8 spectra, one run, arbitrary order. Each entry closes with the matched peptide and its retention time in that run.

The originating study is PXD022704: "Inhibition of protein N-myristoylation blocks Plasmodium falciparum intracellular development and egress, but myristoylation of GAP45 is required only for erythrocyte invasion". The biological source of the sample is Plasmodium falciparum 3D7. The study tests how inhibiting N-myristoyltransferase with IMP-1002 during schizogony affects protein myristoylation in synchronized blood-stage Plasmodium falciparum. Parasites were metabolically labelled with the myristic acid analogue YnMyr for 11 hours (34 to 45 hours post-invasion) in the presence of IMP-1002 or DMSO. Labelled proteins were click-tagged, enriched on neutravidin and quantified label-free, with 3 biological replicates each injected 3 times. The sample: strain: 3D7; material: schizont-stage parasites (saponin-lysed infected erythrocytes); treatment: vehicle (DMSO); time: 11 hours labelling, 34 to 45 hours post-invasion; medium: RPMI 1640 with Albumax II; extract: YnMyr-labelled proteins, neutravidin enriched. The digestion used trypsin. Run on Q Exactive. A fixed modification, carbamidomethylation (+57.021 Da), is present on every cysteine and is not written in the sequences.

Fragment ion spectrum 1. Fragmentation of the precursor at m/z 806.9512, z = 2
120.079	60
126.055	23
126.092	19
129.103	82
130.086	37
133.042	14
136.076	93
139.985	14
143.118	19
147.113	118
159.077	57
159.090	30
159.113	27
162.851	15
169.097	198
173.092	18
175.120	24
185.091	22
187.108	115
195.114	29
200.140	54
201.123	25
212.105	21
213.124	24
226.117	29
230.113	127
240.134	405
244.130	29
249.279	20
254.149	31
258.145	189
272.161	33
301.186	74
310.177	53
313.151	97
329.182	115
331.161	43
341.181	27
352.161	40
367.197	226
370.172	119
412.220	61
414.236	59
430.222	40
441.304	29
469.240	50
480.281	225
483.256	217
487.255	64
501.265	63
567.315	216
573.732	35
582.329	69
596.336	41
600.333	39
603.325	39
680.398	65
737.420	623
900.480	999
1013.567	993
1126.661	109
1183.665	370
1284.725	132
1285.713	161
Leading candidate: VSAATGIIYGLSLGYK
Chance of being right: 0.99
Not ruled out: nothing close
What each peak is:
mz,ion
129.10,y_1-H2O
130.09,y_1-NH3
136.08,imm(Y)
147.11,y_1
159.08,int(SA)
159.11,a_2
169.10,b_2-H2O
173.09,int(AT)
187.11,b_2
201.12,int(LS)
212.11,int(SAA-H2O)
226.12,int(AAT-H2O)
230.11,int(SAA)
240.13,b_3-H2O
244.13,int(AAT)
254.15,int(TGI-H2O)
258.15,b_3
272.16,int(TGI)
301.19,a_4
310.18,y_2
329.18,b_4
331.16,int(SAAT)
367.20,y_3
412.22,b_5-H2O
469.24,b_6-H2O
480.28,y_4
487.26,b_6
567.32,y_5
582.33,b_7-H2O
600.33,b_7
680.40,y_6
737.42,y_7
900.48,y_8
1013.57,y_9
1126.66,y_10
1183.67,y_11
1284.73,y_12
1285.71,b_14-H2O
Recorded at 80.2 min

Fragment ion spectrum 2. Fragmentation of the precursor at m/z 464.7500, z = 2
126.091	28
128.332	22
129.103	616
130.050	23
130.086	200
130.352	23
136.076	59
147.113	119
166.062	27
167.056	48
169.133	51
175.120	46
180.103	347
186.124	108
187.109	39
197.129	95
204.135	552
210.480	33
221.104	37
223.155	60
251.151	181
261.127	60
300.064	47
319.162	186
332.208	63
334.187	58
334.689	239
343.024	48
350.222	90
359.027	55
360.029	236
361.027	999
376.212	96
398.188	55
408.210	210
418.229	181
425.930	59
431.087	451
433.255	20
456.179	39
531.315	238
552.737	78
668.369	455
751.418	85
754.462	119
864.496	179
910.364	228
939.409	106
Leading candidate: IM(+15.99)HLVDGK
Chance of being right: 0.99
Not ruled out: nothing close
What each peak is:
mz,ion
129.10,y_1-H2O
130.09,y_1-NH3
147.11,y_1
186.12,y_2-H2O
187.11,y_2-NH3
197.13,b_2-CH4SO
204.14,y_2
261.13,b_2
319.16,y_3
334.19,b_3-CH4SO
334.69,y_6++
350.22,int(HLV)
376.21,y_7-CH4SO++
398.19,b_3
408.21,y_7++
418.23,y_4
531.32,y_5
668.37,y_6
Recorded at 16.9 min

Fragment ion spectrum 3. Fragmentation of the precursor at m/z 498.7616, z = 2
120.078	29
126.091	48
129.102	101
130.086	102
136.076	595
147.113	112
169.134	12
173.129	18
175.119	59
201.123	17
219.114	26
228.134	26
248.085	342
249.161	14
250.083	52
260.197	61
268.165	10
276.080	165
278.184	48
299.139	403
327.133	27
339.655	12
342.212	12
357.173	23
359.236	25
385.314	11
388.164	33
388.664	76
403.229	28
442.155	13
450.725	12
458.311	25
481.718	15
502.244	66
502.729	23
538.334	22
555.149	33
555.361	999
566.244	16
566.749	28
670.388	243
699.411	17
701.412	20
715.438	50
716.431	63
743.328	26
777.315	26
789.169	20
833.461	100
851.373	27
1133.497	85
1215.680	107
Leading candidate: YYDPVALR
Chance of being right: 0.99
Not ruled out: nothing close
What each peak is:
mz,ion
136.08,imm(Y)
175.12,y_1
268.17,int(PVA)
278.18,y_5++
299.14,a_2
327.13,b_2
342.21,y_3-NH3
359.24,y_3
442.16,b_3
458.31,y_4
538.33,y_5-NH3
555.36,y_5
670.39,y_6
833.46,y_7
Recorded at 46.0 min

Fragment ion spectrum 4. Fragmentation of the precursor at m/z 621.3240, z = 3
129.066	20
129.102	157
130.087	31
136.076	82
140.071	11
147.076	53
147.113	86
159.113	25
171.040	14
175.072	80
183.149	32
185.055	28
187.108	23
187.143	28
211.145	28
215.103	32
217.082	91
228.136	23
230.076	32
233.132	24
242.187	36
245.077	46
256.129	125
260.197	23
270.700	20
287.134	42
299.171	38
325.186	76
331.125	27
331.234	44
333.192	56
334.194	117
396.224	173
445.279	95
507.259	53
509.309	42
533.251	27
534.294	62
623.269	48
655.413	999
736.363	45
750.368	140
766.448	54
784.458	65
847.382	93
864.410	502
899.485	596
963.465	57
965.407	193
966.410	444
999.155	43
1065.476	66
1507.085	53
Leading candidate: KIYETDNVDEPLNAIK
Chance of being right: 0.99
Not ruled out: nothing close
What each peak is:
mz,ion
129.10,y_1-H2O
130.09,y_1-NH3
136.08,imm(Y)
147.11,y_1
183.15,int(PL-CO)
187.11,int(VD-CO)
211.15,int(PL)
215.10,int(VD)
217.08,int(TD)
228.14,int(LN)
230.08,int(DN)
242.19,b_2
245.08,int(DE)
260.20,y_2
299.17,int(LNA)
325.19,int(PLN)
331.13,int(TDN)
331.23,y_3
396.22,int(PLNA)
445.28,y_4
509.31,int(PLNAI)
534.29,b_4
655.41,y_6
750.37,b_6
766.45,y_7-H2O
784.46,y_7
847.38,b_7-NH3
864.41,b_7
899.49,y_8
Recorded at 46.7 min

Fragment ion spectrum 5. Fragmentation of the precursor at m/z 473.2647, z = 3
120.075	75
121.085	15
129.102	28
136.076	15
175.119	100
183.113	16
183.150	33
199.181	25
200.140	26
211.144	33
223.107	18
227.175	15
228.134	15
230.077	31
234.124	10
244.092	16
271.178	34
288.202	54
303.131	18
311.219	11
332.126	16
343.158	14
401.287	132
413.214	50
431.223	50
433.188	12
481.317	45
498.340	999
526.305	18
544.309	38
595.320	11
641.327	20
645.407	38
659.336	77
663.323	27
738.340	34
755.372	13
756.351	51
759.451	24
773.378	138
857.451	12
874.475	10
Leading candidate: KSNTIDNFPLLR
Chance of being right: 0.99
Not ruled out: nothing close
What each peak is:
mz,ion
175.12,y_1
183.15,int(PL-CO)
199.18,int(LL-CO)
211.14,int(PL)
227.18,int(LL)
230.08,int(DN)
271.18,y_2-NH3
288.20,y_2
303.13,int(SNT)
343.16,int(IDN)
401.29,y_3
413.21,b_4-H2O
431.22,b_4
481.32,y_4-NH3
498.34,y_4
544.31,b_5
641.33,b_6-H2O
645.41,y_5
659.34,b_6
755.37,b_7-H2O
756.35,b_7-NH3
759.45,y_6
773.38,b_7
857.45,y_7-NH3
874.48,y_7
Recorded at 51.2 min

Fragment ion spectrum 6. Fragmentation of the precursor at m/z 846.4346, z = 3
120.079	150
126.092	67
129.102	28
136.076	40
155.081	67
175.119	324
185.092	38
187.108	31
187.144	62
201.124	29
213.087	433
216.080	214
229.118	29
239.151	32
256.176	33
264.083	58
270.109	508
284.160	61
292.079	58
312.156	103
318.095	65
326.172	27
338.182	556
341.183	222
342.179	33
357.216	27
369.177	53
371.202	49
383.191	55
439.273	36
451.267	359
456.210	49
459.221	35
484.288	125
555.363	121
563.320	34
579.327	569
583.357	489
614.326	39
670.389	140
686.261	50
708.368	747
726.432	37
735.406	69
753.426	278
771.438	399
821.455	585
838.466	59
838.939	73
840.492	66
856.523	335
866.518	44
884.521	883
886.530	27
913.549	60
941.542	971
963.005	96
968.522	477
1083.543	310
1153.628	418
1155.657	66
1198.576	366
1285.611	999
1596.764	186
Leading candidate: VRDLVSTLGPDVSDDFLEQLYR
Chance of being right: 0.99
Not ruled out: nothing close
What each peak is:
mz,ion
120.08,b_2-NH3++
136.08,imm(Y)
155.08,int(GP)
175.12,y_1
185.09,int(PD-CO)
187.11,int(VS)
201.12,int(DL-CO)
213.09,int(PD)
229.12,int(DL)
239.15,b_2-NH3
256.18,b_2
270.11,int(GPD)
312.16,int(PDV)
318.10,int(SDD)
338.18,y_2
369.18,int(GPDV)
371.20,b_3
383.19,int(LGPD)
451.27,y_3
484.29,b_4
555.36,a_5
579.33,y_4
583.36,b_5
670.39,b_6
708.37,y_5
753.43,b_7-H2O
771.44,b_7
821.46,y_6
856.52,a_8
866.52,b_8-H2O
884.52,b_8
913.55,a_9
941.54,b_9
968.52,y_7
1083.54,y_8
1153.63,b_11
1198.58,y_9
1285.61,y_10
1596.76,y_13
Recorded at 92.0 min

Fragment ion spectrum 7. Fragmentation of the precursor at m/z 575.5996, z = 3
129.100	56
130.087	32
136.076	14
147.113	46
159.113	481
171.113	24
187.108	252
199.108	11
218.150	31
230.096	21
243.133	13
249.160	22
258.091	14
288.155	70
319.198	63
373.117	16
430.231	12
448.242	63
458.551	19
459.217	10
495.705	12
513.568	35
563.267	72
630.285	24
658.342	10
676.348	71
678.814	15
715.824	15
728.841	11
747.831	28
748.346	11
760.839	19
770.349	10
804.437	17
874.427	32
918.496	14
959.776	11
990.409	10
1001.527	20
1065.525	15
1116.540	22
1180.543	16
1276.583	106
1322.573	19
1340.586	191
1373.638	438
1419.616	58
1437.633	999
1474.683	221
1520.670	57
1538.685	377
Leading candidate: SVTPCDM(+15.99)NKLDETAK
Chance of being right: 0.99
Not ruled out: nothing close
What each peak is:
mz,ion
130.09,y_1-NH3
147.11,y_1
159.11,a_2
171.11,int(TP-CO)
187.11,b_2
199.11,int(TP)
218.15,y_2
230.10,int(PC-CO)
258.09,int(PC)
288.16,b_3
319.20,y_3
373.12,int(PCD)
430.23,y_4-H2O
448.24,y_4
513.57,y_13+++
563.27,y_5
658.34,y_6-H2O
676.35,y_6
760.84,y_13-H2O++
804.44,y_7
918.50,y_8
1001.53,y_9-CH4SO
1065.53,y_9
1180.54,y_10
1276.58,y_11-CH4SO
1322.57,y_11-H2O
1340.59,y_11
1373.64,y_12-CH4SO
1419.62,y_12-H2O
1437.63,y_12
1474.68,y_13-CH4SO
1520.67,y_13-H2O
1538.69,y_13
Recorded at 23.3 min

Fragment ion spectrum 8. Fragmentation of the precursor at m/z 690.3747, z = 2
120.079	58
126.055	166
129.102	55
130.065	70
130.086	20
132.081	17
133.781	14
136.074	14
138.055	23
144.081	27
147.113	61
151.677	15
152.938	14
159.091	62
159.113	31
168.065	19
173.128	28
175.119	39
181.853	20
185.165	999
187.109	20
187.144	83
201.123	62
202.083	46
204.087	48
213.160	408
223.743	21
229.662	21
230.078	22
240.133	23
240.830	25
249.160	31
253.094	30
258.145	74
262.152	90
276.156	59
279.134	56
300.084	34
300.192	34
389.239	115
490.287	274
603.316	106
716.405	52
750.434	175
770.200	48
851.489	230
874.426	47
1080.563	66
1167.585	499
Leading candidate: VLSNDTFLTLEK
Chance of being right: 0.99
Not ruled out: nothing close
What each peak is:
mz,ion
120.08,imm(F)
129.10,y_1-H2O
130.09,y_1-NH3
147.11,y_1
173.13,int(LS-CO)
185.17,a_2
201.12,int(LS)
202.08,int(SN)
213.16,b_2
230.08,int(ND)
258.15,y_2-H2O
276.16,y_2
300.19,b_3
389.24,y_3
490.29,y_4
750.43,y_6
851.49,y_7
1080.56,y_9
1167.59,y_10
Recorded at 60.6 min